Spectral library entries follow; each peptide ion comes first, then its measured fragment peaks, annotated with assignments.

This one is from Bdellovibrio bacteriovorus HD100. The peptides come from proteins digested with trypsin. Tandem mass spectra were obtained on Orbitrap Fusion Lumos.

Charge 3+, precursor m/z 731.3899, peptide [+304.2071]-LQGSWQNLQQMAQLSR
159.091 459 [imm. W] | 200.140 78 | 226.815 858 | 226.831 486 | 242.151 74 [internal-LQ]
243.109 98 [internal-QN] | 257.443 74 | 262.150 192 [y2+] | 305.214 128 [tag ion] | 323.223 114
375.235 107 [y3+] | 376.251 74 | 388.350 71 | 390.304 89 [a1+] | 418.297 387 [b1+]
429.742 100 | 434.254 76 | 451.320 270 | 491.289 83 | 503.295 152 [y4+]
517.368 217 | 531.848 77 | 542.285 75 | 546.357 389 [b2+] | 551.286 152
559.800 107 | 574.329 310 [y5+] | 598.366 228 | 600.403 97 | 603.378 204 [b3+]
616.343 249 | 618.367 86 | 618.414 344 | 672.401 295 [b4-H2O+] | 686.120 88
690.411 1000 [b4+] | 699.402 128 | 705.371 302 [y6+] | 712.938 87 | 713.486 94
733.420 101 | 745.325 121 | 816.406 151 [y7-NH3+] | 833.426 589 [y7+] | 848.495 154 [a5+]
875.486 103 | 876.491 356 [b5+] | 944.476 81 | 961.487 650 [y8+] | 1004.545 173 [b6+]
1016.032 124 | 1074.576 238 [y9+] | 1118.592 138 [b7+] | 1188.615 305 [y10+] | 1192.576 108
1203.865 85 | 1300.661 104 | 1301.647 90 | 2001.137 88
Est. probability: 99%

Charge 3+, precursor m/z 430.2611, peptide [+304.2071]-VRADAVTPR
167.055 82 | 175.119 83 [y1+] | 212.138 15 | 222.169 20 | 225.042 17
226.042 18 | 226.822 176 | 230.169 11 | 250.164 19 | 255.145 198 [y2-NH3+]
272.172 62 [y2+] | 280.695 58 [b2++] | 325.219 40 | 337.734 42 | 341.017 46
342.018 129 | 356.193 44 [y3-NH3+] | 359.028 299 | 360.028 1000 | 373.219 65 [y3+]
373.727 263 [b4++] | 404.283 64 [b1+] | 409.246 108 [b5++] | 415.584 67 | 458.780 94 [b6++]
472.288 79 [y4+] | 487.290 47 | 495.307 55 | 543.322 283 [y5+] | 545.814 112
558.816 124 | 564.318 151 | 564.818 218 | 567.327 127 | 567.826 733
614.324 12 | 614.390 21 [b3-NH3+] | 620.324 25 | 641.323 15 [y6-NH3+] | 658.351 74 [y6+]
663.366 25 | 685.358 18 | 691.360 17 | 729.384 90 [y7+] | 734.438 21
756.413 14 | 762.436 29 | 776.575 10 | 800.459 20 [b5-NH3+] | 817.479 17 [b5+]
819.453 21 | 824.440 15 | 835.486 28 | 845.470 31 | 863.481 35
868.460 88 [y8-NH3+] | 960.535 12 | 967.522 13 | 978.545 11
Est. probability: 99%